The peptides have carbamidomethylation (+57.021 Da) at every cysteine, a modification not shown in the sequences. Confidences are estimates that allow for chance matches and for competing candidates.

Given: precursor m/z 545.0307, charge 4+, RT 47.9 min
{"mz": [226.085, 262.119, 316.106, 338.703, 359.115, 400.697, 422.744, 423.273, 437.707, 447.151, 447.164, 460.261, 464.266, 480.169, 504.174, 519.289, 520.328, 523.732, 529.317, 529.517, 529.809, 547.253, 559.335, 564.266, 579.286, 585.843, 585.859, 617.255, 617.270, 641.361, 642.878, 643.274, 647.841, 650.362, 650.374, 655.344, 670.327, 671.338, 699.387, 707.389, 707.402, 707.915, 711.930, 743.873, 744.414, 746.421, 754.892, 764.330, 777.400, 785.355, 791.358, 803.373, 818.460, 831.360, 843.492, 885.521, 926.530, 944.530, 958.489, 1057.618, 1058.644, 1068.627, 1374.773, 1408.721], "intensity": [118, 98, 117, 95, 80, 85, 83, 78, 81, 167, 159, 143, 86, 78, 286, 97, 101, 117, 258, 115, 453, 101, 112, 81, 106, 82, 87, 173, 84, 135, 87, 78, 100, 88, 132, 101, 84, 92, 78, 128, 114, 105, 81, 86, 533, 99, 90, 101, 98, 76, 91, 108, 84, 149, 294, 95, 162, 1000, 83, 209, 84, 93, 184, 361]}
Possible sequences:
  MAEDLGFNEIITVGQHFKK	0.99
PTMs: none; Elemental formula: C98H153N25O29S; Monoisotopic mass: 2176.0987 Da; Share of listed intensity explained: 38%; Bonds covered: 10 of 18; From protein: UDP-N-acetylmuramoyl-tripeptide--D-alanyl-D-alanine ligase (murF, A0A3M7LBW2); Protein positions: 360-378; Order not shown by the fragments: M1-D4, L5-G6, G14-Q15, H16-K19
Marked peaks:
m/z 944.530: y8
m/z 744.414: y6
m/z 843.492: y7
m/z 529.317: y9^2
m/z 1057.618: y9
m/z 617.255: b6
m/z 447.151: b4
m/z 926.530: y8-H2O
m/z 641.361: y11-H2O^2
m/z 650.374: y11^2
m/z 707.402: y12^2
m/z 559.335: y4
m/z 764.330: b7
m/z 585.859: y10^2

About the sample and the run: The sample originates from Chryseobacterium nematophagum. Recorded for this sample: material: culture supernatant (secreted proteins); time: overnight culture; extract: TCA precipitation. Digestion was done with trypsin. Spectra were acquired on timsTOF HT.